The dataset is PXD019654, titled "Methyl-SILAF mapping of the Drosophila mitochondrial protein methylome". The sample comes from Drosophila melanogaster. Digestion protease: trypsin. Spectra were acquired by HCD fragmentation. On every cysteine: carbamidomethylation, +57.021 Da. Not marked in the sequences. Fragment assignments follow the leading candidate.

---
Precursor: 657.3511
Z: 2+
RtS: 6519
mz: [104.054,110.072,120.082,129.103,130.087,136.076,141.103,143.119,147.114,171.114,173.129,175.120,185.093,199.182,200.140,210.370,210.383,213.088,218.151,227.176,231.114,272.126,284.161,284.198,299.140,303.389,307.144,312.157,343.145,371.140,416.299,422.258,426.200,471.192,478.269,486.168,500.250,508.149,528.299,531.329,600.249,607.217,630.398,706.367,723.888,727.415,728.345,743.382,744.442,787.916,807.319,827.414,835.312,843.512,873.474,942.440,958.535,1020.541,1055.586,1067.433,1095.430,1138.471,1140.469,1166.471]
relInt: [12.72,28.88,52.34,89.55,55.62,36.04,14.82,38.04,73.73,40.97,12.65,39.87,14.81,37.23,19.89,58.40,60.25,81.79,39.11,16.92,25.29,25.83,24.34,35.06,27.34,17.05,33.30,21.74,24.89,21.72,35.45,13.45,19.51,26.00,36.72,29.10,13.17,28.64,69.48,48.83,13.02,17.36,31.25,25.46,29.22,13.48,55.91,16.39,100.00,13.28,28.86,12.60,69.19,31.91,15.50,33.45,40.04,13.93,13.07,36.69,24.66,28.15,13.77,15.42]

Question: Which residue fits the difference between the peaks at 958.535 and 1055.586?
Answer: Delta = 97.051; match: proline (P) (residue mass 97.053).

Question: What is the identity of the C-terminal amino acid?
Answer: Arginine (R)

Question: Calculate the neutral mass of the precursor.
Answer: Computed: 1312.688 Da. Method: (m/z − 1.00728) × 2.

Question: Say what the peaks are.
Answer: y1 +R (175.120); y3 +KL (416.299); y4 +D (531.329); y5 +V (630.398); y6 +N (744.442); y7 +V (843.512); y7++ (422.258); y8 +D (958.535); y9 +P (1055.586); y9++ (528.299); b4 (471.192); y6-NH3 (727.415); a2 (231.114); internal PDV (312.157); internal PDVN (426.200); Imm-F (120.082)

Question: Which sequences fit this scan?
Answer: (pyro)-QFPDVNVDKLR - 99%

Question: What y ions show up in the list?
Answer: y1, y3, y4, y5, y6, y7, y8 and y9.